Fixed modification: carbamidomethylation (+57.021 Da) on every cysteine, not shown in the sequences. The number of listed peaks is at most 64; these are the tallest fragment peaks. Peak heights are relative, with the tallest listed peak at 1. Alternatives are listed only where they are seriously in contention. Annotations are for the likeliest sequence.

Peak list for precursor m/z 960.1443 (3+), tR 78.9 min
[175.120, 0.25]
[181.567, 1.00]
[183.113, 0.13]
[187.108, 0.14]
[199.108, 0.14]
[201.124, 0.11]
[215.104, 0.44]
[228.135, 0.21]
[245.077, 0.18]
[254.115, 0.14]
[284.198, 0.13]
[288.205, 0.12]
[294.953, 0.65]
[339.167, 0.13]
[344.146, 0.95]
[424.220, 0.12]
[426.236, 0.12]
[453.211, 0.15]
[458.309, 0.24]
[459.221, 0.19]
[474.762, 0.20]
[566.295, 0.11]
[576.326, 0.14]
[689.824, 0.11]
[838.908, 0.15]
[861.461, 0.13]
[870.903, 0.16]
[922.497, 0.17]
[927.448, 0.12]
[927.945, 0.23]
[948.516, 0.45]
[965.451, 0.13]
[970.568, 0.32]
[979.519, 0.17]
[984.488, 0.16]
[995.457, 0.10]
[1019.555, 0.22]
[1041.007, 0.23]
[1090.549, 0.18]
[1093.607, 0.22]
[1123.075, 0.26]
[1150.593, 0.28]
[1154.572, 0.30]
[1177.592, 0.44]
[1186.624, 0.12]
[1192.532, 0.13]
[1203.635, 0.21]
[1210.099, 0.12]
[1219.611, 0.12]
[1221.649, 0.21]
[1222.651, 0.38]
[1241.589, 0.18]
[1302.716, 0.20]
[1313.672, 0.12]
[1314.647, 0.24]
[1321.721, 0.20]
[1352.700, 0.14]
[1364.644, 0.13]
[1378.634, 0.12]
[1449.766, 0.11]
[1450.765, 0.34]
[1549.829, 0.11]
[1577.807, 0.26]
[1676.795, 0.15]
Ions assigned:
175.120  y_1+
288.205  y_2+
458.309  y_3+
922.497  y_7+
1241.589  y_10+
1378.634  y_11+
689.824  y_11++
870.903  y_14++
927.448  y_15++
1041.007  y_17++
1154.572  y_19++
215.104  b_2+
344.146  b_3+
1177.592  y_10-CH4SO+
1314.647  y_11-CH4SO+
1676.795  y_14-CH4SO+
838.908  y_14-CH4SO++
1210.099  y_20-NH3++
1221.649  b_11-H2O+
1222.651  b_11-NH3+
187.108  a_2+
927.945  y_15++ iso1
Interpretation: VDEVQGK(+42.01)NLLTNFHGM(+15.99)DFTTDK(+42.01)LR
Probability correct: 90%
Could also be: none
Modified residues: acetylation on K7, oxidation on M16 and acetylation on K22
Theoretical neutral mass: 2877.3967 Da
Error: +5.0 ppm
Share of listed intensity explained: 39%
Backbone bonds with an ion: 12 of 23
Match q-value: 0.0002
Observed mass: 2877.411 Da
Stretches of unproven order: V1-D2, V4-Q5, G6-K7, N8-L9, T11-F13, G15-D17, F18-D21

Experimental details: In terms of species, the sample is from Saccharomyces cerevisiae. The study measures how much alanine is wrongly incorporated into yeast proteins when cells express one of 57 alanine tRNAs with altered anticodons. Each strain carries a single-copy plasmid with one tRNA variant under doxycycline induction, and the proteome is analysed by LC-MS/MS to detect substitutions of the codon-specified amino acid by alanine. Proteolysis was carried out with trypsin. The peptide ions were fragmented by HCD; the mass spectrometer was Orbitrap Eclipse.